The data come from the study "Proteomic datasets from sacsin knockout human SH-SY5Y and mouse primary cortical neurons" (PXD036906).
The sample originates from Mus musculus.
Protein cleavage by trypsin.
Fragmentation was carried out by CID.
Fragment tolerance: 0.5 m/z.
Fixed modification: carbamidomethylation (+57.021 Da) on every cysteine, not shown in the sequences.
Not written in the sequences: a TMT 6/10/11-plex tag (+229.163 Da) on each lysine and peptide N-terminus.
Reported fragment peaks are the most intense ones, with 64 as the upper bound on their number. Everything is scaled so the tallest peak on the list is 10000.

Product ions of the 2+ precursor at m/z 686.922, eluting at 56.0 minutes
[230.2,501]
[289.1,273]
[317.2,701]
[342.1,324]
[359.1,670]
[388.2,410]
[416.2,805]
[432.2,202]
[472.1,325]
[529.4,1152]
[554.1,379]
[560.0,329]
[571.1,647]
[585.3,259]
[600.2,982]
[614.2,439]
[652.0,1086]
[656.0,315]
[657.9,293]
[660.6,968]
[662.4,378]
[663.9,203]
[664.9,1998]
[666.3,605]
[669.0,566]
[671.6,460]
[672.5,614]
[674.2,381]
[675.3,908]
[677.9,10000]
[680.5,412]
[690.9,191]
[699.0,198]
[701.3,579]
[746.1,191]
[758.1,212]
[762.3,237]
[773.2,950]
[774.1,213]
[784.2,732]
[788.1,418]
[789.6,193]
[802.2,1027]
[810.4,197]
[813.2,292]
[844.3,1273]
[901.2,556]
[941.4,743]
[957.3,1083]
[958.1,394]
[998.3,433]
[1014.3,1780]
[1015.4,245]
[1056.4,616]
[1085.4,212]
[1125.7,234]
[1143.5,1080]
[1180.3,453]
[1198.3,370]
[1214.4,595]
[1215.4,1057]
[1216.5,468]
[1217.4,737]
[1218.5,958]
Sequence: SVLATTPVSLR
Chance of being right: 99%
Mods: only the fixed ones
Theoretical neutral mass: 1371.8289 Da
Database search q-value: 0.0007
Peak labels: 289.1 a1 | 317.2 b1 | 388.2 a2 | 416.2 b2 | 554.1 y5-NH3 | 571.1 y5 | 600.2 b4 | 677.9 p-H2O²⁺ | 701.3 b5 | 773.2 y7 | 774.1 y7 iso1 | 784.2 b6-H2O | 802.2 b6 | 844.3 y8 | 957.3 y9 | 958.1 y9 iso1 | 998.3 b8 | 1056.4 y10 | 1085.4 b9 | 1198.3 b10